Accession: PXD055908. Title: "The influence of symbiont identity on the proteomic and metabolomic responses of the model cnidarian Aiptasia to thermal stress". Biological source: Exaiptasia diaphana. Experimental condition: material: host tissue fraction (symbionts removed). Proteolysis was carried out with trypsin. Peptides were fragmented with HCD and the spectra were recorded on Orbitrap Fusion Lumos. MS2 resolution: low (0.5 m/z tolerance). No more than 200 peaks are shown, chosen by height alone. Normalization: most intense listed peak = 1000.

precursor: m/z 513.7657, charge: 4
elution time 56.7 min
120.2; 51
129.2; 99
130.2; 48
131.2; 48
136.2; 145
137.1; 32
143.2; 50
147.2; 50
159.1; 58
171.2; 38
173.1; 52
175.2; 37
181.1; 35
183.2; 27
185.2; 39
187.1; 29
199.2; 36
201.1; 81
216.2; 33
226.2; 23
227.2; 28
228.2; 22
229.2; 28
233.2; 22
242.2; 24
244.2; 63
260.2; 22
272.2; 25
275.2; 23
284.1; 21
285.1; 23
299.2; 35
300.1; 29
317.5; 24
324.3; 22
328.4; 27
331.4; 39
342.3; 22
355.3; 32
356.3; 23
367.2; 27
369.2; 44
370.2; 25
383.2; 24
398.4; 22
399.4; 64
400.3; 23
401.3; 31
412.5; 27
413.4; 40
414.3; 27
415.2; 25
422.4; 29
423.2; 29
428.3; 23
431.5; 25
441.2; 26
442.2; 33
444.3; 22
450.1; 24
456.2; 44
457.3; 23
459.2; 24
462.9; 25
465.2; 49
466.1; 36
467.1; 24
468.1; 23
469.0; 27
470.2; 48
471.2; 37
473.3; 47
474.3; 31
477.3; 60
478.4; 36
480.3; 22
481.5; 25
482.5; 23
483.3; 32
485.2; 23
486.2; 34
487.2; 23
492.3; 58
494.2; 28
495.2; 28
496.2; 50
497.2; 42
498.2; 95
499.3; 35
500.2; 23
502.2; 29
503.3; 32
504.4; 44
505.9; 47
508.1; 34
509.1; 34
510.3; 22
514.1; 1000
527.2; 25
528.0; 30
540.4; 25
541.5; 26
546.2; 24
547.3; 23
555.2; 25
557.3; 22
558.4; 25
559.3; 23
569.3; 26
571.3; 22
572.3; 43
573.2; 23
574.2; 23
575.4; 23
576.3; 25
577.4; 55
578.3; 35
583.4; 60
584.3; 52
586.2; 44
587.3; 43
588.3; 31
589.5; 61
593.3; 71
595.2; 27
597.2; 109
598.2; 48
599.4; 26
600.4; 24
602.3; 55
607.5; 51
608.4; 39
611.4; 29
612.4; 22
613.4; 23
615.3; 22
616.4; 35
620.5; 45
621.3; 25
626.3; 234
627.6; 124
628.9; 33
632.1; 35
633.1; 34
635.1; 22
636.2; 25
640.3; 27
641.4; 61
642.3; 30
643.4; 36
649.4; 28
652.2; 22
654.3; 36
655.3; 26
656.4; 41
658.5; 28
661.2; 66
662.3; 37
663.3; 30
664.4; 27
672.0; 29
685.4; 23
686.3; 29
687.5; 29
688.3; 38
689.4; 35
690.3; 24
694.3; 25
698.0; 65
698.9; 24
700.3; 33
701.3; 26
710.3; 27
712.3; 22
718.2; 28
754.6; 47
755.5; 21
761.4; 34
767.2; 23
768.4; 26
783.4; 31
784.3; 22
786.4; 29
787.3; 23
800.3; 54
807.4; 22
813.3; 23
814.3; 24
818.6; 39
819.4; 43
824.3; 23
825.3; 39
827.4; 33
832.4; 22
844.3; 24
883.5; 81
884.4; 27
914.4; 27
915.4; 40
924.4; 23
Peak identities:
  175.2 y1+ +R
  369.2 y2+ +H(+57.02)
  498.2 y3+ +E
  597.2 y4+ +V
  883.5 y14++
  159.1 b2+ +AS
  499.3 y3+ M+1
  598.2 y4+ M+1
Putative IDs: {"ASQEEILKAEENIVEH(+57.02)R": "90%"}
Monoisotopic mass: 2051.0283 Da; Precursor error: +2.6 ppm; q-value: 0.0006; Protein match: Uncharacterized protein (A0A913XQA7); Location: 1152-1168